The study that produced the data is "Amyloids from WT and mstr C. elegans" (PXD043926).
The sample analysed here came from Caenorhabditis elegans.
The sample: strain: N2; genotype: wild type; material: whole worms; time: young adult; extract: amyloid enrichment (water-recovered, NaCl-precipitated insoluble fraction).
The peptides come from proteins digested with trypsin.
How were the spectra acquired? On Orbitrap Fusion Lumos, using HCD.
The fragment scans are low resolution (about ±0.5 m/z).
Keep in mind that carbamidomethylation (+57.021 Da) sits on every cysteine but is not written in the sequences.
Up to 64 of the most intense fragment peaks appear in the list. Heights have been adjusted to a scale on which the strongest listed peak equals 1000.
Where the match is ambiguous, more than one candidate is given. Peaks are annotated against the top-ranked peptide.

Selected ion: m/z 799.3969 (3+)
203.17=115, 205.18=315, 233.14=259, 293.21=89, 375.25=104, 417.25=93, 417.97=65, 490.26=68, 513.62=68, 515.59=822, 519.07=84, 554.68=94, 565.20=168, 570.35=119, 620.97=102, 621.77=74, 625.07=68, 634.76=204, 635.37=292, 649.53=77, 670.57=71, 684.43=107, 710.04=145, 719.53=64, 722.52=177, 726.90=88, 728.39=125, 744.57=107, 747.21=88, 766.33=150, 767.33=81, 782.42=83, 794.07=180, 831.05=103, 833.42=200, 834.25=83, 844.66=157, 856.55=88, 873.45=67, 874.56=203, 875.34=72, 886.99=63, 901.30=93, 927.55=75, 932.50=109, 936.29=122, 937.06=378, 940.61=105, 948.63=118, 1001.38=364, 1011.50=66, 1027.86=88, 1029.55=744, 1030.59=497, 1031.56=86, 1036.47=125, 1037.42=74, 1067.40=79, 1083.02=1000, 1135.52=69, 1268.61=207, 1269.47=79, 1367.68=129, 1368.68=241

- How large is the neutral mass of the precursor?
  2395.169 Da. Working: subtract the proton mass 1.00728 from the m/z, then multiply by 3.

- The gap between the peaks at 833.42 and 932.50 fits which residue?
  The peaks are 99.08 apart, matching valine (V) with residue mass 99.07.

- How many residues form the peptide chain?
  Length: 20 residues.

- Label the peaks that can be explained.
  * 1083.02 = y18++
* 515.59 = y9++
* 1029.55 = y9
* 1030.59 = y9 isotope
* 1001.38 = y17++
* 205.18 = a2
* 233.14 = b2
* 1268.61 = b10
* 634.76 = b10++
* 833.42 = y7
* 565.20 = y10++
* 844.66 = y14++
* 1367.68 = b11
* 728.39 = y6-H2O
* 570.35 = b9++
* 932.50 = y8
* 684.43 = b11++
* 375.25 = y3
* 417.25 = y7++
* 901.30 = y15++
* 782.42 = b13++
* 834.25 = y7 isotope
* 1269.47 = b10 isotope
* 927.55 = y16-H2O++
* 490.26 = y4

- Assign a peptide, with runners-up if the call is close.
  TMYEALCRNEVPVSQKDISR
Match probability: 99%
Not ruled out: -

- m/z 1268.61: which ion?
  The peak at m/z 1268.61 is b10: the first 10 residues (TMYEALCRNE), charge 1+.

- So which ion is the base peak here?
  m/z 1083.02 is due to y18++, that is, the last 18 residues (YEALCRNEVPVSQKDISR), charge 2+.